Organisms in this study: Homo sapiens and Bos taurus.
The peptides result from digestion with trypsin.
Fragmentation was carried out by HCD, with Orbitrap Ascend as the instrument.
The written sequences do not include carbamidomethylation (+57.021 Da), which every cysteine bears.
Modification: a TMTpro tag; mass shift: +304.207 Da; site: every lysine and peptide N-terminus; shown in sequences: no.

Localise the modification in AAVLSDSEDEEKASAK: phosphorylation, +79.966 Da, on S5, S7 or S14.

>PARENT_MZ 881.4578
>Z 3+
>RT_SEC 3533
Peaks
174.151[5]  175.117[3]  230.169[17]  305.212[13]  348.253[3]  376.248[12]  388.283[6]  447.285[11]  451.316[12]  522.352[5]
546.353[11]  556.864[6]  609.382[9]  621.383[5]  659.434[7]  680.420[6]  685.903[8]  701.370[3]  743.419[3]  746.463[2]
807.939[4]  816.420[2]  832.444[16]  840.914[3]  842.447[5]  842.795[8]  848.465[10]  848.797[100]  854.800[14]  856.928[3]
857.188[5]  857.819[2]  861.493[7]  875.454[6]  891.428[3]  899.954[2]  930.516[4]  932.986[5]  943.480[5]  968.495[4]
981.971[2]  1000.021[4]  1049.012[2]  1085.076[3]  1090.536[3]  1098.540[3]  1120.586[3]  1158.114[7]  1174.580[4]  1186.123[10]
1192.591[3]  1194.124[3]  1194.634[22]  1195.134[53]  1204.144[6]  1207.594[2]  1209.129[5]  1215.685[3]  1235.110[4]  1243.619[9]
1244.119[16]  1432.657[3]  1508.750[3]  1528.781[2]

It is S7, and not S5, that fits b5 at 746.463, b6 at 861.493 and y10²⁺ at 891.428. Checked against y3 at 609.382, y4 at 680.420 and y7²⁺ at 685.903: S7 fits, no fit for S14. The modification is on S7: AAVLSDS[+79.9663]EDEEKASAK.

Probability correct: 0.99
Labelled peaks: {"848.797": "prec-H3PO4³⁺", "305.212": "tag ion", "376.248": "b1", "451.316": "y1", "447.285": "b2", "546.353": "b3", "609.382": "y3", "685.903": "y7²⁺", "659.434": "b4", "861.493": "b6", "680.420": "y4", "556.864": "y5²⁺", "875.454": "prec-H2O³⁺", "943.480": "y12-H3PO4²⁺", "932.986": "b12-H3PO4²⁺", "522.352": "y2", "842.447": "y10-H3PO4²⁺", "621.383": "y6²⁺", "1000.021": "y13-H3PO4²⁺", "1174.580": "b9-H3PO4", "807.939": "y9²⁺", "968.495": "b13-H3PO4²⁺", "930.516": "b7-H3PO4", "1085.076": "y15-H3PO4²⁺", "891.428": "y10²⁺", "743.419": "y8²⁺", "1432.657": "b11-H3PO4", "348.253": "a1", "1098.540": "y14²⁺", "899.954": "y11-H3PO4²⁺", "746.463": "b5", "1049.012": "y13²⁺", "981.971": "b12²⁺"}